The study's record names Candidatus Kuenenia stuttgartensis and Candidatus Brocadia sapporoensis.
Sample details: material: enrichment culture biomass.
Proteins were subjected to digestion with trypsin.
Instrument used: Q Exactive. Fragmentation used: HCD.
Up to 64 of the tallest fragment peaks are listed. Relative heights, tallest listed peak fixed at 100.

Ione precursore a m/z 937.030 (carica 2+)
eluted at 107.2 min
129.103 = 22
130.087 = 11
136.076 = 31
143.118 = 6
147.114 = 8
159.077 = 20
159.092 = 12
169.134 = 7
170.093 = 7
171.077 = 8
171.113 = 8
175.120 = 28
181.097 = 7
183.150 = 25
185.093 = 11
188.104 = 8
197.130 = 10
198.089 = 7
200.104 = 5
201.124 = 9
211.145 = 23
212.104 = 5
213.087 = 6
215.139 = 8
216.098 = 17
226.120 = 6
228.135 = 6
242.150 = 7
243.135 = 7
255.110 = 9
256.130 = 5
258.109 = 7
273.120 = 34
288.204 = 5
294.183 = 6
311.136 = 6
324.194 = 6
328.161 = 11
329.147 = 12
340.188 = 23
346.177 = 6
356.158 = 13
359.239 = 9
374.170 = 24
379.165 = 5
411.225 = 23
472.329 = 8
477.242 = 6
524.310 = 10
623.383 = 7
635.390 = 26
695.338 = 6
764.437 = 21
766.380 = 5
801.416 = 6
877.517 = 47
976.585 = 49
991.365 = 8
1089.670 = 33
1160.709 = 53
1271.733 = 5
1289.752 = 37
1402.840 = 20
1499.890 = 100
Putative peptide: TGNTPIEALVIEYLALR [0.50]; TGNTPLEALVIEYLALR [0.50]
The sequence fits with Ile and with Leu.
Neutral mass: 1872.045 Da
Fragment assignments, taking the likeliest candidate: y13 (1499.890) | y10 (1160.709) | y8 (976.585) | y7 (877.517) | y11 (1289.752) | b3 (273.120) | y9 (1089.670) | immonium Y (136.076) | y1 (175.120) | y5 (635.390) | int. PI-CO (183.150) | b4 (374.170) | int. PI (211.145) | int. PIEA (411.225) | int. PIE (340.188) | y6 (764.437) | y12 (1402.840) | b2 (159.077) | int. NT (216.098) | b4-H2O (356.158) | int. PIEAL (524.310) | b3-H2O (255.110) | y3 (359.239) | int. NT-CO (188.104) | y4 (472.329) | int. IE-CO (215.139) | int. PIEALV (623.383) | int. NT-H2O (198.089) | int. IE (243.135) | b7-H2O (695.338) | a4 (346.177) | y2 (288.204) | y11-H2O (1271.733) | b8-H2O (766.380)